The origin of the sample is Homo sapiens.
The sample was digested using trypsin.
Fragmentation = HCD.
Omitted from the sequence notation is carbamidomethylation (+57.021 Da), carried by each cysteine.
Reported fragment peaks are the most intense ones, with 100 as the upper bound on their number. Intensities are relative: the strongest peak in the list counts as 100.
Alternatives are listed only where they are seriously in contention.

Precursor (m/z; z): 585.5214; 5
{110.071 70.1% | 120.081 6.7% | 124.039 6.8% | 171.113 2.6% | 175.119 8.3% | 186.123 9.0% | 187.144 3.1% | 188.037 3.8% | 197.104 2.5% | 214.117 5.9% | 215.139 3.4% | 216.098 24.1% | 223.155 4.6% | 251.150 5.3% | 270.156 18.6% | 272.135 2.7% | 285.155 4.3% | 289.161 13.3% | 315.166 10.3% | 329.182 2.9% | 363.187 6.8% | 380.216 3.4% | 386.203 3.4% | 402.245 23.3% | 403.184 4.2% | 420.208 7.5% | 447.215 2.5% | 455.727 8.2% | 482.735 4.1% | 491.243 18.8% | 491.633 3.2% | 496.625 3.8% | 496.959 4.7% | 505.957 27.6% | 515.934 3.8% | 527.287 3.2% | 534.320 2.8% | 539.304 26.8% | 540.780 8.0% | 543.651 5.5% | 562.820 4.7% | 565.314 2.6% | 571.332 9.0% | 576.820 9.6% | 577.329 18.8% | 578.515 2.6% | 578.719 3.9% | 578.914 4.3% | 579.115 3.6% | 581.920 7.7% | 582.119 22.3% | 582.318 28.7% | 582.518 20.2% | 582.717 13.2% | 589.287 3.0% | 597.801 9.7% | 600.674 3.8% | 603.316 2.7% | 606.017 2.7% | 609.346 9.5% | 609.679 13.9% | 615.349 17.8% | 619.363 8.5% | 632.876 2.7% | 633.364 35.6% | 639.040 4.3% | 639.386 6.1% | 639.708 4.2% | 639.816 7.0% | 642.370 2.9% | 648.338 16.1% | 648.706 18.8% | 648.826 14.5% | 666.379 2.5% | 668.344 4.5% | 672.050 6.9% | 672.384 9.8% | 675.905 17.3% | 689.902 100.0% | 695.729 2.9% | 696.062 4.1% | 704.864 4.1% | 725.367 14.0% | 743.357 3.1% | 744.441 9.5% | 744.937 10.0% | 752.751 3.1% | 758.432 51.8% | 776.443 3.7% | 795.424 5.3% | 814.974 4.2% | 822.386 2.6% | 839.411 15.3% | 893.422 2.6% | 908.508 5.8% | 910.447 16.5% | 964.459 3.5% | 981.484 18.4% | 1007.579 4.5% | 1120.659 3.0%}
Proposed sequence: GRLFERFFVLLHITNVAANGEHLNR
Estimated confidence: 0.99
Mods: none
Calculated mass: 2922.5729 Da
Mass error: -0.8 ppm
Intensity explained: 78%
Source protein: DET1 homolog (DET1, Q7L5Y6)
Protein positions: 118-142
Taxon: Homo sapiens
Residues the ladder does not order: G1-R6
Explained peaks:
ion	m/z
b11(2+)	689.902
immonium H	110.071
b12(2+)	758.432
b10(2+)	633.364
precursor-NH3(5+) isotope	582.318
b12(3+)	505.957
y4	539.304
int. TN	216.098
y3	402.245
precursor-NH3(5+)	582.119
precursor-NH3(5+) 2nd isotope	582.518
y9(2+)	491.243
b14(3+)	577.329
y4(2+)	270.156
y9	981.484
b15(3+)	615.349
y8	910.447
y7	839.411
y6	725.367
y2	289.161
precursor-NH3(5+) 3rd isotope	582.717
int. TNV	315.166
b17(3+) isotope	672.384
y11(2+)	597.801
b9(2+)	576.820
int. NV-CO	186.123
y1	175.119
y8(2+)	455.727
y10(2+)	540.780
precursor-H2O(5+)	581.920
y7(2+)	420.208
y12-NH3(2+)	639.816
b17(3+)	672.050
y6(2+)	363.187
immonium F	120.081
int. NV	214.117
b13(3+)	543.651
int. LH	251.150
int. LH-CO	223.155
y5	668.344
b17(2+)	1007.579
int. NVA	285.155
b13(2+)	814.974
y9-NH3(2+)	482.735
b18(3+) isotope	696.062
y13(2+)	704.864
y14(3+)	515.934
y9-NH3	964.459
int. IT	215.139
b6(2+)	380.216
int. TNVA	386.203
b8(2+)	527.287
b20(3+)	752.751
int. IT-CO	187.144
y11-NH3(2+)	589.287
int. ITN	329.182
b18(3+)	695.729
y2-NH3	272.135
y8-NH3	893.422
y7-NH3	822.386
int. VA	171.113
b2-NH3	197.104
y8-NH3(2+)	447.215